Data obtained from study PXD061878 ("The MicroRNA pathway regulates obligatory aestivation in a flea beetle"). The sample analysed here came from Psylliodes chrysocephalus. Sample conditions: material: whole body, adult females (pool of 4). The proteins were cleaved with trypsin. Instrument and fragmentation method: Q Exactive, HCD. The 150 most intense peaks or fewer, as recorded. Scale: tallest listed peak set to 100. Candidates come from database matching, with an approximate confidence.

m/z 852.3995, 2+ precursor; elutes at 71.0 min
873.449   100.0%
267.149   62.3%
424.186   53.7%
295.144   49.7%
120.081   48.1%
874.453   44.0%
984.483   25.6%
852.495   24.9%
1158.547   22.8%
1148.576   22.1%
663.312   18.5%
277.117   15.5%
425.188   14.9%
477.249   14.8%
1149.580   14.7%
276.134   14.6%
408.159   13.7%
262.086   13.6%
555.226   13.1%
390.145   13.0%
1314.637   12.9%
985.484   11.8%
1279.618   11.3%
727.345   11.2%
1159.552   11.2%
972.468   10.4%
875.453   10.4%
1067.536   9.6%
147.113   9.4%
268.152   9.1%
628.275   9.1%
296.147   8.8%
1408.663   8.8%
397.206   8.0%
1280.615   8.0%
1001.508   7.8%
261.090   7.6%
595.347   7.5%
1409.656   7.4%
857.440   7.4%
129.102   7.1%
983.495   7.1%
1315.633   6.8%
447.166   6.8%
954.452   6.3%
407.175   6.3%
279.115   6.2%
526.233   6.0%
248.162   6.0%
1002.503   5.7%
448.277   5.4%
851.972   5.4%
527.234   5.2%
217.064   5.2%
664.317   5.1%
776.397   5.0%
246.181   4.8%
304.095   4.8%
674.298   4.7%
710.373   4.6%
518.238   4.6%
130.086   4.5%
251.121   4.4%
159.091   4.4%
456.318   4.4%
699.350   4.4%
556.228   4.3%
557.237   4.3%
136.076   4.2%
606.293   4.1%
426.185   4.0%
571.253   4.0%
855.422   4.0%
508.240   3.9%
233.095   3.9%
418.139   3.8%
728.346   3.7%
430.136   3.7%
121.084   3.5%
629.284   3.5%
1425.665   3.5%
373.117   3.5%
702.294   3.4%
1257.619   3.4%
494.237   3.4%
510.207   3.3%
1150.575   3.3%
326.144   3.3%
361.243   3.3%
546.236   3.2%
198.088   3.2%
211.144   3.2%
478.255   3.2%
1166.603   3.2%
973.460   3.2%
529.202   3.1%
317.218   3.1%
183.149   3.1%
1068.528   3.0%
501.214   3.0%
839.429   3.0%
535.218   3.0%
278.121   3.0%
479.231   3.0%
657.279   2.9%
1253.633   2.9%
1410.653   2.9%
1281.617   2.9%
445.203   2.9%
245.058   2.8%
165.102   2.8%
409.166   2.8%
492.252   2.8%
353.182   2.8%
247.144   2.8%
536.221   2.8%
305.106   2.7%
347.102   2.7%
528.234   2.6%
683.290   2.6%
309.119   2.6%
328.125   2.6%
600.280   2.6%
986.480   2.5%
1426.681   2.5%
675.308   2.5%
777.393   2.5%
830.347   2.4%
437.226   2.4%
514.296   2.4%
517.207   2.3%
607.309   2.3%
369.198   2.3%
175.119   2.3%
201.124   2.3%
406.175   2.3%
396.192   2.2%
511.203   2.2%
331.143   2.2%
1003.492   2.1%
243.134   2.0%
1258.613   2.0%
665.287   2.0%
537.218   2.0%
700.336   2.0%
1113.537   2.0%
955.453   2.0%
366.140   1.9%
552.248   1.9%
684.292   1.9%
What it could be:
* M(ox)NQGVWDFDFSLTK | probable, 90%
Elemental formula: C77H110N18O24S
Calculated mass: 1702.7661 Da
Explained intensity: 22%
Cleavages seen: 12 of 13
Source protein: NADH dehydrogenase [ubiquinone] 1 alpha subcomplex subunit 11 (PSYICH_LOCUS10829, A0A9P0D1J9)
Species: Psylliodes chrysocephalus
Measured neutral mass: 1702.784 Da
Fragment annotation: 147.11 [y1], 248.16 [y2], 361.24 [y3], 448.28 [y4], 595.35 [y5], 710.37 [y6], 857.44 [y7], 972.47 [y8], 1158.55 [y9], 1257.62 [y10], 1314.64 [y11], 262.09 [b2], 390.15 [b3], 447.17 [b4], 546.24 [b5], 129.10 [y1-H2O], 130.09 [y1-NH3], 839.43 [y7-H2O], 954.45 [y8-H2O], 1425.67 [y12-NH3], 198.09 [b2-CH4SO], 245.06 [b2-NH3], 326.14 [b3-CH4SO], 373.12 [b3-NH3], 430.14 [b4-NH3], 518.24 [a5], 120.08 [immonium F], 159.09 [immonium W], 121.08 [immonium F 13C], 955.45 [y8-H2O 13C], 1159.55 [y9 13C], 1258.61 [y10 13C], 1315.63 [y11 13C]